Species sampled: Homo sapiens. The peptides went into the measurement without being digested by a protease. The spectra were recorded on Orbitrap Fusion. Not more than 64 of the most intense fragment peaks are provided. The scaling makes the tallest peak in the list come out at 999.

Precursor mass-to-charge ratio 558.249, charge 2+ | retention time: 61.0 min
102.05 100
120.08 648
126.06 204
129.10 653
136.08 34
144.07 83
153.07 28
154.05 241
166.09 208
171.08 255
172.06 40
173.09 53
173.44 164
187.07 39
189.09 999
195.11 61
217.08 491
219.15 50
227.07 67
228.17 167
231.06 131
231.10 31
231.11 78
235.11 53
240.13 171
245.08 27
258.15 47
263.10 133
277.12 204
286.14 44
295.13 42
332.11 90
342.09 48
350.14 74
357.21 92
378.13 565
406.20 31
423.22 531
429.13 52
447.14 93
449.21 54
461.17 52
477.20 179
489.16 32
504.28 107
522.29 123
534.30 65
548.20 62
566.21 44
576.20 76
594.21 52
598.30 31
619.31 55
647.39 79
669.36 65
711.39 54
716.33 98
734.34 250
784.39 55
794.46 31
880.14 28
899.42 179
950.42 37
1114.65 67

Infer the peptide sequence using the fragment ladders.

A precursor at m/z 558.249 with charge 2+ means a neutral mass of 1114.483 Da.

y ions, from the C-terminus, starting at water plus a proton (19.018):
y1 166.09: +147.07 = F
y2 295.13: +129.04 = E
y3 423.22: +128.09 = K
y4 522.29: +99.07 = V
y5 669.36: +147.07 = F
y6 784.39: +115.03 = D
y7 899.42: +115.03 = D
From the last y ion up to MH+: 216.07 = a gap (could be D + T, or E + S, in either order)

The b-ion series, read from the N-terminus, with a start of 1.007 (one proton):
b2 217.08: +216.07 = a gap (could be D + T, or E + S, in either order)
b3 332.11: +115.03 = D
b4 447.14: +115.03 = D
b5 594.21: +147.07 = F
b? 950.42: +356.21 = an unassigned stretch
The last b ion falls 147.06 short of MH+ minus water, which corresponds to F

Sequence with mass gaps: <gap 216.07>DDFVKEF.

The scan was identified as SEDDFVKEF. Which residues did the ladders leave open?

216.07: SE, 216.075 by calculation
Its calculated mass is 1114.482 Da, and the precursor gives 1114.483.

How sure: high
Fragment annotation: a2 = 189.09, immonium F = 120.08, int. DDF = 378.13, y3 = 423.22, b2 = 217.08, y1 = 166.09, y2-H2O = 277.12, y7 = 899.42, int. DDFV = 477.20, int. KE-H2O = 240.13, int. VK = 228.17, int. DF = 263.10, int. DD = 231.06, y4 = 522.29, y4-H2O = 504.28, immonium E = 102.05, b4 = 447.14, int. VKE = 357.21, b3 = 332.11, b5-H2O = 576.20, int. ED-H2O = 227.07, y5 = 669.36, y6 = 784.39, int. DF-CO = 235.11, b5 = 594.21, b4-H2O = 429.13, int. KE = 258.15, a5 = 566.21, y2 = 295.13, b8 = 950.42, y3-NH3 = 406.20, int. ED = 245.08